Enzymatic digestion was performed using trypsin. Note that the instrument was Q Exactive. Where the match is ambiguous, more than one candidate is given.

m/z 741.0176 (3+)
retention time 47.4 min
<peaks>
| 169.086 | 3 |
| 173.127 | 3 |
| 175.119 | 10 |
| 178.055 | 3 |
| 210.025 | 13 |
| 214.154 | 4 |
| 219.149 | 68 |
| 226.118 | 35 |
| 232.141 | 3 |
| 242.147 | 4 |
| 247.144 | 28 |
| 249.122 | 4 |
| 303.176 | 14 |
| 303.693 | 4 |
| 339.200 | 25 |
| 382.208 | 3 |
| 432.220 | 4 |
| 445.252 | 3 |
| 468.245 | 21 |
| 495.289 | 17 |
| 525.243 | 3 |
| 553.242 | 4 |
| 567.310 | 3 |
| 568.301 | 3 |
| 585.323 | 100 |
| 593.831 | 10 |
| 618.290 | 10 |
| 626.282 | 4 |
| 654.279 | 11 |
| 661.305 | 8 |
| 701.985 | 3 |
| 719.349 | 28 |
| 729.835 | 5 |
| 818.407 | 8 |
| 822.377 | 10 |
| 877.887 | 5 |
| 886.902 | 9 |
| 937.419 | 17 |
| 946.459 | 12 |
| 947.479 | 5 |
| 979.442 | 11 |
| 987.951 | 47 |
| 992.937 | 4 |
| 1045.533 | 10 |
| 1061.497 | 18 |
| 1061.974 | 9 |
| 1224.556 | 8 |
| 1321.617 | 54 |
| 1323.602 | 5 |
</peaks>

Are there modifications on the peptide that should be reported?
No reportable modification.

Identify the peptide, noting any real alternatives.
VFTTEGQHPYDQVTWEQR
Estimated probability: 99%
Other contenders: none close

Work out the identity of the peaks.
* 175.12 = y1 +R
* 303.18 = y2 +Q
* 432.22 = y3 +E
* 618.29 = y4 +W
* 719.35 = y5 +T
* 818.41 = y6 +V
* 946.46 = y7 +Q
* 1061.50 = y8 +D
* 1224.56 = y9 +Y
* 1321.62 = y10 +P
* 661.31 = y10²⁺
* 729.84 = y11²⁺ +H
* 822.38 = y13²⁺ +GQ
* 886.90 = y14²⁺ +E
* 937.42 = y15²⁺ +T
* 987.95 = y16²⁺ +T
* 247.14 = b2 +VF
* 877.89 = y14-H2O²⁺
* 979.44 = y16-NH3²⁺
* 219.15 = a2
* 249.12 = int(FT)

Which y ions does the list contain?
y1, y2, y3, y4, y5, y6, y7, y8, y9, y10, y11, y13, y14, y15 and y16.

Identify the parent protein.
Vitamin B12-dependent ribonucleotide reductase (RAM_12180, A0A9R0NUM4), residues 28 to 45.

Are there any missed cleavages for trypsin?
It has none.